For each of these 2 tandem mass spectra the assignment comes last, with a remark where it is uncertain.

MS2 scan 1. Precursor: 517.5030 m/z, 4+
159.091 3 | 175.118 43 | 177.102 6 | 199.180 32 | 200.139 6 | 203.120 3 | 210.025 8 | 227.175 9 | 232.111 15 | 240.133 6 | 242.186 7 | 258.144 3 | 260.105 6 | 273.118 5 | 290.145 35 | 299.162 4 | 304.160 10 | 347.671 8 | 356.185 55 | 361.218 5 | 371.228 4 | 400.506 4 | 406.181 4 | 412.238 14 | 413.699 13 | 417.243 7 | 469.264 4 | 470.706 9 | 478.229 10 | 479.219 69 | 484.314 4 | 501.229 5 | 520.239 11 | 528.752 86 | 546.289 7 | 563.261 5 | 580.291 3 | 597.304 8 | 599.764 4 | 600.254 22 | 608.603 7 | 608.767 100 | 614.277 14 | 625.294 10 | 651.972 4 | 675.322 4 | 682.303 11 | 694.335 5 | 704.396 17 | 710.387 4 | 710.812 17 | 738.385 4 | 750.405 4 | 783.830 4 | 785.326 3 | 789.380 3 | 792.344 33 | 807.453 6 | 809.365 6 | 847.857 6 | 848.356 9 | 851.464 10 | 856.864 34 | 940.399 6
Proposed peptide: LLKEYGFC(+57.02)VMDNHRER (0.99)
Monoisotopic mass: 2065.9826 Da | Intensity explained: 81% | Observed mass: 2065.983 Da
Fragment ions: 175.118 is y1 | 304.160 is y2 | 299.162 is y4²⁺ | 356.185 is y5²⁺ | 413.699 is y6²⁺ | 479.219 is y7²⁺ | 528.752 is y8²⁺ | 608.767 is y9²⁺ | 406.181 is y9³⁺ | 682.303 is y10²⁺ | 710.812 is y11²⁺ | 792.344 is y12²⁺ | 856.864 is y13²⁺ | 614.277 is y14³⁺ | 651.972 is y15³⁺ | 227.175 is b2 | 484.314 is b4 | 704.396 is b6 | 851.464 is b7 | 580.291 is y4-NH3 | 694.335 is y5-NH3 | 347.671 is y5-NH3²⁺ | 809.365 is y6-NH3 | 940.399 is y7-NH3 | 470.706 is y7-NH3²⁺ | 520.239 is y8-NH3²⁺ | 599.764 is y9-H2O²⁺ | 600.254 is y9-NH3²⁺ | 783.830 is y12-NH3²⁺ | 847.857 is y13-H2O²⁺ | 848.356 is y13-NH3²⁺ | 199.180 is a2 | 232.111 is internal C(+57.02)V-CO | 240.133 is internal KE-H2O | 242.186 is internal LK | 258.144 is internal KE | 260.105 is internal C(+57.02)V | 371.228 is internal LKE | 478.229 is internal KEYG

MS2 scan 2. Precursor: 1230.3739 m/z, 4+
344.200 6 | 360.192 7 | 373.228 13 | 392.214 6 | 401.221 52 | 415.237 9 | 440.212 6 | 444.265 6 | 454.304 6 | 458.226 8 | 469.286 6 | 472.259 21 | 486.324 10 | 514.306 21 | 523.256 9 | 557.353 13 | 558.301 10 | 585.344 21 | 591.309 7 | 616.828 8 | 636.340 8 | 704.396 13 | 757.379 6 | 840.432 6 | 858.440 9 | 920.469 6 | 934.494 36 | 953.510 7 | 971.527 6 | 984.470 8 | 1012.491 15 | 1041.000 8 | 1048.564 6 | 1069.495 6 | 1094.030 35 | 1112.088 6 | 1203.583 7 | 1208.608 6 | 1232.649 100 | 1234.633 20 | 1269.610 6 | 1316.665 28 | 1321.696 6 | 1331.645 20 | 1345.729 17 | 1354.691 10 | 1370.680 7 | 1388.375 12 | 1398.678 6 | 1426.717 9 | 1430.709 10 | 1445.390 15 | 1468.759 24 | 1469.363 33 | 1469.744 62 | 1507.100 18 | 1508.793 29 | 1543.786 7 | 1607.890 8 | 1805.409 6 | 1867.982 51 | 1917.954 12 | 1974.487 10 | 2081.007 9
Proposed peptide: no peptide assigned
Observed mass: 4917.466 Da

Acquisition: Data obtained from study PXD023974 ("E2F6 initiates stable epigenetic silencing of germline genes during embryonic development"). In terms of species, the sample is from Mus musculus. The study asks how the transcription factor E2F6, a PRC1.6 subunit, targets DNA methylation silencing to germline genes in early mouse embryonic development. For the proteomics part, anti-HA immunoprecipitations from nuclear extracts of mouse embryonic stem cells stably expressing 3xHA-E2F6 were compared with immunoprecipitations from untransfected control cells to identify E2F6 interaction partners. Conditions of this sample: strain: E14TG2a embryonic stem cells; material: nuclear extract; genotype: 3xHA-E2F6 expressing; treatment: anti-HA immunoprecipitation. Data were collected on Q Exactive Plus.